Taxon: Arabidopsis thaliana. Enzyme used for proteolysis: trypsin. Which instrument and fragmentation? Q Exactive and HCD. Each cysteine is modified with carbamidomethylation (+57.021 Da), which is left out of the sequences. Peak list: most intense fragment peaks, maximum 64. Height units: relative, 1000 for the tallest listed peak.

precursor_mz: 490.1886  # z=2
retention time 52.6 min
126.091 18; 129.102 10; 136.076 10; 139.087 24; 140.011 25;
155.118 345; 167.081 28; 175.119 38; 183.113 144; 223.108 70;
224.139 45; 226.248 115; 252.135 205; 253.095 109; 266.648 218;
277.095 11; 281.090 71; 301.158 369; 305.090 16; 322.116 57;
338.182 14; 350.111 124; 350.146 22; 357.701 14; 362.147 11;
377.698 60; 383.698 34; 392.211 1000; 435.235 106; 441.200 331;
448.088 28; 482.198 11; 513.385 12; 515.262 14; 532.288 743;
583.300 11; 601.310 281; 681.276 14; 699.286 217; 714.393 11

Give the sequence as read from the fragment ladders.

The precursor ion (m/z 490.1886, charge 2+) has a neutral mass of 978.363 Da.

From the C-terminus, the y series, with water plus one proton (19.018) as its origin:
y1 175.119: +156.101 = R
y2 338.182: +163.063 = Y
y3 435.235: +97.053 = P
y4 532.288: +97.053 = P
y5 699.286: +166.998 = S(+79.97)
How far from the last y ion to MH+? 280.08 = unidentified residues

In the b series, reading runs from the N-terminus and begins at a proton (1.007):
b? 281.090: +280.083 = unidentified residues
b? 448.088: +166.998 = S(+79.97)

Together the steps give <gap 280.083>S[Phospho]PPYR, with each open stretch written as its mass.

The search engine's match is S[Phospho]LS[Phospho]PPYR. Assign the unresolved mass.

The gap of 280.083 is S[Phospho]L, calculated 280.082.
Total: 978.361 Da calculated, 978.363 Da from the precursor.

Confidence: secure, 99%
Fragment assignments: 532.288 y4, 301.158 y5-H3PO4++, 441.200 precursor-H3PO4++, 601.310 y5-H3PO4, 266.648 y4++, 699.286 y5, 183.113 b2-H3PO4, 350.111 b3-H3PO4, 253.095 a2, 435.235 y3, 281.090 b2, 175.119 y1, 448.088 b3, 140.011 a1, 350.146 y5++, 681.276 y5-H2O, 515.262 y4-NH3, 357.701 y6-H3PO4++, 338.182 y2, 714.393 y6-H3PO4, 136.076 imm. Y